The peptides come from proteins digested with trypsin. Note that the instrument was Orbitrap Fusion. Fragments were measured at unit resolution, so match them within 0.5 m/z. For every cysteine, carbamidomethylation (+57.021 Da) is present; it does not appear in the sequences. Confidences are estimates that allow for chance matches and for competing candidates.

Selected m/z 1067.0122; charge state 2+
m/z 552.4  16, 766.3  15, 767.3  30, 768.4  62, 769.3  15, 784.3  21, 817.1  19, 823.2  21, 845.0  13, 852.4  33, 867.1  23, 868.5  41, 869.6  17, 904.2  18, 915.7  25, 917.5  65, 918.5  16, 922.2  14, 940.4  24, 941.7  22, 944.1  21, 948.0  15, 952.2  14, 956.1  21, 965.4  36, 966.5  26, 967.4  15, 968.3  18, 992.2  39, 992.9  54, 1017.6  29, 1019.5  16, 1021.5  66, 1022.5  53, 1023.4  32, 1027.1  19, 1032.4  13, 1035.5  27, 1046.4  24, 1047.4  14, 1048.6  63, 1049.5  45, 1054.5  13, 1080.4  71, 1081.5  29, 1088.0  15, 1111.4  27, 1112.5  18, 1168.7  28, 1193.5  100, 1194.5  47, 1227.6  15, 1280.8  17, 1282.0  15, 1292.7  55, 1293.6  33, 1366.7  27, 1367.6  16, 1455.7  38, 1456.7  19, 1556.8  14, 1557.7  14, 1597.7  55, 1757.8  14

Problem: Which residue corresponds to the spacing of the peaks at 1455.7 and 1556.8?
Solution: A difference of 101.1 is observed; it matches threonine (T), residue mass 101.0.

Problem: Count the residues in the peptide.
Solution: Residues: 19.

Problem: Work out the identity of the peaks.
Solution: 552.4 -> y4+, 852.4 -> y7+ +NDA, 965.4 -> y8+ +L, 1080.4 -> y9+ +D, 1193.5 -> y10+ +L, 1292.7 -> y11+ +V, 1455.7 -> y12+ +Y, 1556.8 -> y13+ +T, 1757.8 -> y16+ +GGS, 944.1 -> y17++ +E, 940.4 -> b9+, 1168.7 -> b11+ +LD, 1035.5 -> b10-H2O+, 966.5 -> y8+ isotope, 1081.5 -> y9+ isotope, 1194.5 -> y10+ isotope, 1293.6 -> y11+ isotope, 1456.7 -> y12+ isotope, 1557.7 -> y13+ isotope

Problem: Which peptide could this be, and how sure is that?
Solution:
- FVEGGSTYVLDLNDADVYR | 0.99

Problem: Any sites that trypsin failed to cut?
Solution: Count: 0.

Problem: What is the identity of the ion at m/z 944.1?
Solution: The peak at m/z 944.1 comes from y17++, that is, the last 17 residues (EGGSTYVLDLNDADVYR), charge 2+.

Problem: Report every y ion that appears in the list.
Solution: y4, y7, y8, y9, y10, y11, y12, y13, y16 and y17.